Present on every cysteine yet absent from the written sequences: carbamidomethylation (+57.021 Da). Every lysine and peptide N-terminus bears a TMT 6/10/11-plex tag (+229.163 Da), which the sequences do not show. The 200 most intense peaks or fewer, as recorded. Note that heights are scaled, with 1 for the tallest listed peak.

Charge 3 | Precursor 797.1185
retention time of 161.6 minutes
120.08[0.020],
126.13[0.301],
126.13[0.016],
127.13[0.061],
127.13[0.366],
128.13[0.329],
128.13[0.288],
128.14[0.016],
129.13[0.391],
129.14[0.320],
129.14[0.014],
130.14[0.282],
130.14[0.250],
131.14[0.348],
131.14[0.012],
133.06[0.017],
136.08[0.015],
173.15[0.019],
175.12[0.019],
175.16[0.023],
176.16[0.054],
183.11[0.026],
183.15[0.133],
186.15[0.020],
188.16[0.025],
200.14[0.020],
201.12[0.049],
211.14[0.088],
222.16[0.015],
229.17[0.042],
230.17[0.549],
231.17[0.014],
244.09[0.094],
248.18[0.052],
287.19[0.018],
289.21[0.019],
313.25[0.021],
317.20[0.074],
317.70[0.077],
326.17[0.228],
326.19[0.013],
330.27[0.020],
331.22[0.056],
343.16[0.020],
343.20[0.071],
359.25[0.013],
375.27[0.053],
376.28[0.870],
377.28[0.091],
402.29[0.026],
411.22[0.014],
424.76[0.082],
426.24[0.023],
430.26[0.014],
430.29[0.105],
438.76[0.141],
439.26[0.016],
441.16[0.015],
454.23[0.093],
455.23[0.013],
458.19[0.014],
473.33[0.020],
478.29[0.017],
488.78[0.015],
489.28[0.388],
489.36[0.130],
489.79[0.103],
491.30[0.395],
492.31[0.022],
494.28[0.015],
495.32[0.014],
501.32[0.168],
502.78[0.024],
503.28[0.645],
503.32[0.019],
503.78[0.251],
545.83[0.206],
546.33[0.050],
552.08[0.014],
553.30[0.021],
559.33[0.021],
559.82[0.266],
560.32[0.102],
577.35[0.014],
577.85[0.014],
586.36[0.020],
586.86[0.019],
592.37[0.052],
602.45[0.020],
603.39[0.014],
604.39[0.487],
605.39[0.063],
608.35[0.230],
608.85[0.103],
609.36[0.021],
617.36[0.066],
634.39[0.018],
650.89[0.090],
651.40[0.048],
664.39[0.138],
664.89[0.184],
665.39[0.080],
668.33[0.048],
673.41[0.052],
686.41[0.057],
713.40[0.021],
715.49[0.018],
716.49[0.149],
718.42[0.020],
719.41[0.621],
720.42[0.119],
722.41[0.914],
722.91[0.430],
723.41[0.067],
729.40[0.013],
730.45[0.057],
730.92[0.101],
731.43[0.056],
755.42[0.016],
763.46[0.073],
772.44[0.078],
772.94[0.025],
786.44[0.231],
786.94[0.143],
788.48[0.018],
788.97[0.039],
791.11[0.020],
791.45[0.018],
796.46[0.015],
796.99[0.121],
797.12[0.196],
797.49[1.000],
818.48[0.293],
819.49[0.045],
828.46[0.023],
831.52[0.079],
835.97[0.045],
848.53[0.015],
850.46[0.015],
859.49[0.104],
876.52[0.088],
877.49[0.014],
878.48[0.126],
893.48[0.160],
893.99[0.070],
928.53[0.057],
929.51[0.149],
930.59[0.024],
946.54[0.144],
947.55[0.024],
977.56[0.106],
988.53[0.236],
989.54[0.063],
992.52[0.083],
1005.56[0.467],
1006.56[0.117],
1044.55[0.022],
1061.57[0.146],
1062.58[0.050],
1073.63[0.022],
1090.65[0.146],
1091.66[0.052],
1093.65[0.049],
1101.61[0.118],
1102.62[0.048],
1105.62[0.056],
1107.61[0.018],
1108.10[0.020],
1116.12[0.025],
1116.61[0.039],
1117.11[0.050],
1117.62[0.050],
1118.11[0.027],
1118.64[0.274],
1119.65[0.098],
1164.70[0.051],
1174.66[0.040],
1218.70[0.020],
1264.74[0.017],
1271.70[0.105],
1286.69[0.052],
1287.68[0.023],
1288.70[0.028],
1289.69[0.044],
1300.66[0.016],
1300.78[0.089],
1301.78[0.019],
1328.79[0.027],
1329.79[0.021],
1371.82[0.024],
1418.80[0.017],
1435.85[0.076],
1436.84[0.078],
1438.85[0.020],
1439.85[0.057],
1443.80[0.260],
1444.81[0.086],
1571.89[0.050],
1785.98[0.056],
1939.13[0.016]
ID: TFRIEEIPLDQVDIDK
Confidence in the match: 99%
Next best: none found
Monoisotopic mass: 2388.3306 Da; Intensity explained: 72%; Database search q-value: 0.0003; Protein's organism: Homo sapiens; Residues whose order the peaks leave open: I4-E5
Peaks accounted for: 120.08 (imm F), 126.13 (reporter), 126.13 (reporter), 127.13 (reporter), 127.13 (reporter), 128.13 (reporter), 128.13 (reporter), 128.14 (reporter), 129.13 (reporter), 129.14 (reporter), 129.14 (reporter), 130.14 (reporter), 130.14 (reporter), 131.14 (reporter), 131.14 (reporter), 183.15 (internal-IP-28), 211.14 (internal-IP), 230.17 (cleaved tag), 231.17 (cleaved tag isotope), 244.09 (internal-DQ), 317.70 (b3^2), 326.17 (internal-PLD), 331.22 (b1), 343.16 (internal-DQV), 359.25 (y1-17), 376.28 (y1), 377.28 (y1 isotope), 438.76 (b5^2), 439.26 (b5^2 isotope), 454.23 (internal-PLDQ), 455.23 (internal-PLDQ isotope), 458.19 (internal-DQVD), 478.29 (b2), 491.30 (y2), 492.31 (y2 isotope), 494.28 (b6-18^2), 503.28 (b6^2), 503.78 (b6^2 isotope), 553.30 (internal-PLDQV), 559.82 (b7^2), 560.32 (b7^2 isotope), 604.39 (y3), 605.39 (y3 isotope), 608.35 (b8^2), 608.85 (b8^2 isotope), 609.36 (b8^2 2nd isotope), 617.36 (b3-17), 634.39 (b3), 664.89 (b9^2), 665.39 (b9^2 isotope), 668.33 (internal-PLDQVD), 713.40 (b10-18^2), 719.41 (y4), 720.42 (y4 isotope), 722.41 (b10^2), 722.91 (b10^2 isotope), 723.41 (b10^2 2nd isotope), 730.45 (b4-17), 786.44 (b11^2), 786.94 (b11^2 isotope), 791.11 (p-18^3), 791.45 (p-18^3 isotope), 797.12 (p^3), 818.48 (y5), 819.49 (y5 isotope), 835.97 (b12^2), 848.53 (a5), 859.49 (b5-17), 876.52 (b5), 878.48 (y13^2), 893.48 (b13^2), 893.99 (b13^2 isotope), 928.53 (y6-18), 929.51 (y6-17), 946.54 (y6), 947.55 (y6 isotope), 977.56 (a6), 988.53 (b6-17), 989.54 (b6-17 isotope), 1005.56 (b6), 1006.56 (b6 isotope), 1044.55 (y7-17), 1061.57 (y7), 1062.58 (y7 isotope), 1090.65 (a7), 1091.66 (a7 isotope), 1101.61 (b7-17), 1118.64 (b7), 1174.66 (y8), 1271.70 (y9), 1443.80 (b10), 1444.81 (b10 isotope)
Likely co-fragmented peptide: SLAYVDNILK (2+), giving 430.29 (b2), 489.36 (y2), 501.32 (b3), 602.45 (y3), 664.39 (b4), 716.49 (y4), 763.46 (b5), 831.52 (y5), 992.52 (b7), 1093.65 (y7), 1105.62 (b8), 1218.70 (b9)

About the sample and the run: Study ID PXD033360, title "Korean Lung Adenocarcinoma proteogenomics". The biological material was derived from Homo sapiens. The sample: material: lung tissue; clinical group: never-smoker lung adenocarcinoma without EGFR or ALK alteration; extract: tryptic peptides, high-pH reversed-phase fraction, global proteome; fraction: 14. Cleaved with trypsin. Measured on Q Exactive (HCD).